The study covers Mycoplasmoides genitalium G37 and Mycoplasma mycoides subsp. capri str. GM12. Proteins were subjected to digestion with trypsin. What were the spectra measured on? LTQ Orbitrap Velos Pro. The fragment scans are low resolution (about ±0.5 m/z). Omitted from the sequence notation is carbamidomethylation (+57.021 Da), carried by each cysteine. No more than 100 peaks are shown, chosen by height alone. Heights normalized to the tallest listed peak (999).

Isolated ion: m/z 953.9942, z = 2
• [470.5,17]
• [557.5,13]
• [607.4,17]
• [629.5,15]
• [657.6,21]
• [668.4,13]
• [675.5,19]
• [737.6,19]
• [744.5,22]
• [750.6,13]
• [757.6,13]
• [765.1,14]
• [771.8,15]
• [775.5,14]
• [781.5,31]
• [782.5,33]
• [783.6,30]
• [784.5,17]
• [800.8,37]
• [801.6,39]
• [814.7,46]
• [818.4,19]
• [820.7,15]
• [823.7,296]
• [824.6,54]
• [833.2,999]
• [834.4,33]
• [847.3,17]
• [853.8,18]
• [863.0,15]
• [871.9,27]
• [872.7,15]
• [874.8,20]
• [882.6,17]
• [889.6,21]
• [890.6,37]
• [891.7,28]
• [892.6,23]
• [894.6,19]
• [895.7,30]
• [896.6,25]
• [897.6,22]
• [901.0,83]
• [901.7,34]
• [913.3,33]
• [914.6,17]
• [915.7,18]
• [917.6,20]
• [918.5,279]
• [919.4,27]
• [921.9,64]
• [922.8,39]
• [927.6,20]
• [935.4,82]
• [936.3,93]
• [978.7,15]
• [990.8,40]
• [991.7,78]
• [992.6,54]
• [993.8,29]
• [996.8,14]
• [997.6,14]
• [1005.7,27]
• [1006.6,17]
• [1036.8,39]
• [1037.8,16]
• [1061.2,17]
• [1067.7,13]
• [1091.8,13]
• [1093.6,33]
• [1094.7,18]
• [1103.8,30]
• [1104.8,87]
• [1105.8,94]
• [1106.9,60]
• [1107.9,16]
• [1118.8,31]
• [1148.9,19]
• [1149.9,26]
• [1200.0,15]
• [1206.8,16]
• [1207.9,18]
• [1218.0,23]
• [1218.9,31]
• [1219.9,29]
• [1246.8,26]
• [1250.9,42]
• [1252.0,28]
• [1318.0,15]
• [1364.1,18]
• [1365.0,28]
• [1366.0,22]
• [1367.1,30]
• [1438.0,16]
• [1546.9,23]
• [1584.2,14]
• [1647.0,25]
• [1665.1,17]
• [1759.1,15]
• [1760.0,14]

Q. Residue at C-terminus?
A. That is lysine (K).

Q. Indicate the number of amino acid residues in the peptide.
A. The peptide is 17 residues long.

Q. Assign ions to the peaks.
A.
1036.8,y(9)
1149.9,y(10) +I
1250.9,y(11) +T
833.2,y(15)++
657.6,b(6)
1647.0,y(15)-H2O
1037.8,y(9) 13C
1252.0,y(11) 13C

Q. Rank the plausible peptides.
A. IEPGM[Oxidation]ITIDSNYSPIIK (prob. 0.95)

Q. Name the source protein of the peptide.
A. DNA-directed RNA polymerase subunit alpha (rpoA, Q6MSP9, Mycoplasma mycoides), residues 165 to 181.

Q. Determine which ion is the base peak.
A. The peak at m/z 833.2 belongs to y(15)++, i.e. the last 15 residues (PGMITIDSNYSPIIK), charge 2+.